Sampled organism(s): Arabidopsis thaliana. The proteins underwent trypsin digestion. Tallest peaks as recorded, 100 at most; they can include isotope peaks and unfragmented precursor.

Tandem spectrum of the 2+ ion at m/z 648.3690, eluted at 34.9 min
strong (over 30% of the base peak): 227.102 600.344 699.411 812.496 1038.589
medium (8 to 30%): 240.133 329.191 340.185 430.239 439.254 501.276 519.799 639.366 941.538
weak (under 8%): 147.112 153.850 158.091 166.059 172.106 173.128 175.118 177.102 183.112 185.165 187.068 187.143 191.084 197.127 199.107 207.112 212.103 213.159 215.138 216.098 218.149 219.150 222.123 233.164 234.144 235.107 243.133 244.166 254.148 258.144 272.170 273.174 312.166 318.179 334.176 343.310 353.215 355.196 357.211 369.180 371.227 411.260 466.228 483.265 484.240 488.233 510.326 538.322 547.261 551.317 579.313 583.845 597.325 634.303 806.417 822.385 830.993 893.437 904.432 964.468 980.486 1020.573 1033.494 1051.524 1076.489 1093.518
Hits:
1. EKPEIVVATPGR (confident)
PTMs: none; Formula: C57H98N16O18; Calculated monoisotopic mass: 1294.7245 Da; Bond coverage: 10 of 11; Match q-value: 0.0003; Stretches of unproven order: P10-G11
Identified fragments:
158.09  y1-NH3
175.12  y1
185.17  internal IV-CO
199.11  internal TP
213.16  internal IV
215.14  internal EI-CO
227.10  internal PE
240.13  b2-H2O
243.13  internal EI
258.14  b2
312.17  y3-NH3
329.19  y3
340.19  b6-NH3++
355.20  b3
371.23  internal VVAT
430.24  y4
439.25  internal PEIV
466.23  b4-H2O
483.27  y5-H2O
484.24  b4
501.28  y5
519.80  y10++
538.32  internal PEIVV
579.31  b5-H2O
583.85  y11++
597.33  b5
600.34  y6
639.37  precursor-H2O++
699.41  y7
812.50  y8
941.54  y9
1020.57  y10-H2O
1038.59  y10